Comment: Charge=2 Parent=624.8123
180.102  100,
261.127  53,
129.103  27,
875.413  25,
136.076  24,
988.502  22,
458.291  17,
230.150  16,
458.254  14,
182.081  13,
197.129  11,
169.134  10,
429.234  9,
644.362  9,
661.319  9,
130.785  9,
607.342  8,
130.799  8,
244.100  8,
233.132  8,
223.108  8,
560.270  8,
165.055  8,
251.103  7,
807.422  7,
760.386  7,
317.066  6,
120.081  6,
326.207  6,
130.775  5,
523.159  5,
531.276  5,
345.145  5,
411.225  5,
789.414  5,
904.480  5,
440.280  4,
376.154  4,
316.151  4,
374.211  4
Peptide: LM(+15.99)IDVTKSYY (0.99)
Mods: oxidation on M2; Matched intensity: 41%; Cleavages seen: 7 of 9; Source protein: Dynactin subunit 5 (DCTN5, Q9BTE1)
What each peak is: {"imm Y": 136.076, "y1": 182.081, "b2-CH4SO": 197.129, "a2": 233.132, "b2": 261.127, "int. DVT": 316.151, "y2": 345.145, "b3": 374.211, "int. M(+15.99)ID": 376.154, "int. IDVT": 429.234, "y4": 560.270, "y5": 661.319, "y6": 760.386, "y7": 875.413, "b8": 904.480, "y8": 988.502}

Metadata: Sample origin: Homo sapiens. Conditions of this sample: material: leukemic blasts; clinical group: acute myeloid leukemia; extract: MHC class I peptides. No protease was added before measurement. Spectra from Q Exactive HF.